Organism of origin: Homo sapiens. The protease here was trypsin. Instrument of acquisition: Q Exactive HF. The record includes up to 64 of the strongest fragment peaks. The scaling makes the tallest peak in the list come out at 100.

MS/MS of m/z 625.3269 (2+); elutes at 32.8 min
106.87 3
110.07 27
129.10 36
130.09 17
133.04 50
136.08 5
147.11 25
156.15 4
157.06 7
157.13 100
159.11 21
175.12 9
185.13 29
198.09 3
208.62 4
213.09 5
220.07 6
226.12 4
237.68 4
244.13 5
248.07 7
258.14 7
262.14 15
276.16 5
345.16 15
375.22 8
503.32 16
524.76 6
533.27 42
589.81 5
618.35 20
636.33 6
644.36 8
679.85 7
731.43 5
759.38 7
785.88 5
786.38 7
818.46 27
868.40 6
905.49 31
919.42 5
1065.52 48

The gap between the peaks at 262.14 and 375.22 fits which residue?
The gap comes to 113.08. The residue that fits is leucine or isoleucine (L/I), residue mass 113.08.

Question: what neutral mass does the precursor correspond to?
1248.639 Da = 2 × (m/z − 1.00728).

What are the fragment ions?
y1 +K (147.11), y2 +D (262.14), y3 +L (375.22), y4 +K (503.32), y5 +D (618.35), y6 +I (731.43), y7 +S (818.46), y8 +S (905.49), y9 +C(+57.02) (1065.52), y9 2+ (533.27), y10 2+ +I (589.81), b2 +AI (185.13), b3 +C(+57.02) (345.16), y1-H2O (129.10), y1-NH3 (130.09), y2-H2O (244.13), y9-NH3 2+ (524.76), a2 (157.13), int. C(+57.02)S-CO (220.07), int. C(+57.02)S (248.07), imm. C(cam) (133.04)

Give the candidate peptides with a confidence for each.
AIC(+57.02)SSIDKLDK (secure)

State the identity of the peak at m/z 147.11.
That peak, m/z 147.11, is y1: the last residue (K), charge 1+.

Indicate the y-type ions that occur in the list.
y1, y2, y3, y4, y5, y6, y7, y8, y9 and y10.